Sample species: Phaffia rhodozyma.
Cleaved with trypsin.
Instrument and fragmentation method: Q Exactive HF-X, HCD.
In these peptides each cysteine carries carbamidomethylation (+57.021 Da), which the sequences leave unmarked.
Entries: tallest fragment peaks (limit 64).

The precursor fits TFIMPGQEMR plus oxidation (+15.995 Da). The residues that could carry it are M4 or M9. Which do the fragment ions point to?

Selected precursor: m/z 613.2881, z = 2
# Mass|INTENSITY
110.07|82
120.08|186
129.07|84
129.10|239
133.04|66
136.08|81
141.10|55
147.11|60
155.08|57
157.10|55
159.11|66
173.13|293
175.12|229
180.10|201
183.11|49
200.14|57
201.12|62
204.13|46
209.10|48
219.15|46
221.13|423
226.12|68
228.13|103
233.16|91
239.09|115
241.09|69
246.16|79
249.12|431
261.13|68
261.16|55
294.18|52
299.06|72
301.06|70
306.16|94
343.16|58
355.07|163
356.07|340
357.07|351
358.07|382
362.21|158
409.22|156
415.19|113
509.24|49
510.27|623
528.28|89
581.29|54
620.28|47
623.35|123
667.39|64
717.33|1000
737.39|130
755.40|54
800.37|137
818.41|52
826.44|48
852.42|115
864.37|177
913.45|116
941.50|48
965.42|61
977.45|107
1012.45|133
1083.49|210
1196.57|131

Placement on M4 fits y2+ at 306.16, b4+ at 509.24 and y6+ at 717.33; placement on M9 does not. The answer is M4, corresponding to TFIM[+15.9949]PGQEMR.

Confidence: 99%
Annotation:
* 717.33 = y6+
* 249.12 = b2+
* 221.13 = a2+
* 175.12 = y1+
* 120.08 = immonium F
* 864.37 = y7+
* 362.21 = b3+
* 800.37 = y7-CH4SO+
* 913.45 = y8-CH4SO+
* 977.45 = y8+
* 306.16 = y2+
* 581.29 = parent-CH4SO++
* 509.24 = b4+
* 620.28 = y5+